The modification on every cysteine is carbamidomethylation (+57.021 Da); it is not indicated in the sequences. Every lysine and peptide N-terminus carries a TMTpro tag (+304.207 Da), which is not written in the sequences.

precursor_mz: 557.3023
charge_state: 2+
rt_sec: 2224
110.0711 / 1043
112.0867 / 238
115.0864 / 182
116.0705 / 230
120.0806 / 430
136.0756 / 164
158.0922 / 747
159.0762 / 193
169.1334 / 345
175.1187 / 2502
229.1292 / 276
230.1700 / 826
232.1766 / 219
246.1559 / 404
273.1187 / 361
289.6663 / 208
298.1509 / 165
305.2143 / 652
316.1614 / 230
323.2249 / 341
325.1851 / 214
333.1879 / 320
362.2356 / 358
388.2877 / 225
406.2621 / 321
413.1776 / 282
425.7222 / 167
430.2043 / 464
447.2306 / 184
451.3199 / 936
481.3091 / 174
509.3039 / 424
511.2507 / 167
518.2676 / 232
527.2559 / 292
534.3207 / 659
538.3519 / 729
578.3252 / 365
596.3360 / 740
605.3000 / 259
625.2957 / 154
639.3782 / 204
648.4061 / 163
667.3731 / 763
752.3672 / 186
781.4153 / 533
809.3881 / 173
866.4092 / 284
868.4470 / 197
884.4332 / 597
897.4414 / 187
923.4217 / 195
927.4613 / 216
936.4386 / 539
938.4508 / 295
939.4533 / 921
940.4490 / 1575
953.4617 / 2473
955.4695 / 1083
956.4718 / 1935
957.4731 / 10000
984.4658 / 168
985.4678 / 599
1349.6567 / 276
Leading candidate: GFSANSAR
Reliability: near certain
Modified residues: only the fixed ones
Monoisotopic mass: 1112.5899 Da
Error: +0.1 ppm
Cleavages seen: 7 of 7
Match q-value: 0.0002
Fragment assignments:
y1	175.1187
y2	246.1559
y3	333.1879
y4	447.2306
y5	518.2676
y6	605.3000
y7	752.3672
b1	362.2356
b2	509.3039
b3	596.3360
b4	667.3731
b5	781.4153
b6	868.4470
y1-17	158.0922
y2-17	229.1292
y3-17	316.1614
y4-17	430.2043
b3-18	578.3252
a2	481.3091
a4	639.3782
internal SAN	273.1187
R-17 immonium	112.0867
F immonium	120.0806
tag ion	305.2143

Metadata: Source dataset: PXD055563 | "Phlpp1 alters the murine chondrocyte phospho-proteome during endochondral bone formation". In terms of species, the sample is from Mus musculus. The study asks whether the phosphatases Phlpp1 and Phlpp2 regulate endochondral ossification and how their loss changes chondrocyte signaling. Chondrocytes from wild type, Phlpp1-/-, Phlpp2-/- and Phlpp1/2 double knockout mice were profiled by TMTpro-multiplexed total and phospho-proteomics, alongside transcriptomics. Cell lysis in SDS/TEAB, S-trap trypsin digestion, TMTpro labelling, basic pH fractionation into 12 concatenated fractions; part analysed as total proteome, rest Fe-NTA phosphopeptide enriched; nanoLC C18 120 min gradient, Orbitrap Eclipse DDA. Recorded for this sample: material: chondrocytes; extract: total protein (unenriched); fraction: 03. Proteins were proteolysed with trypsin.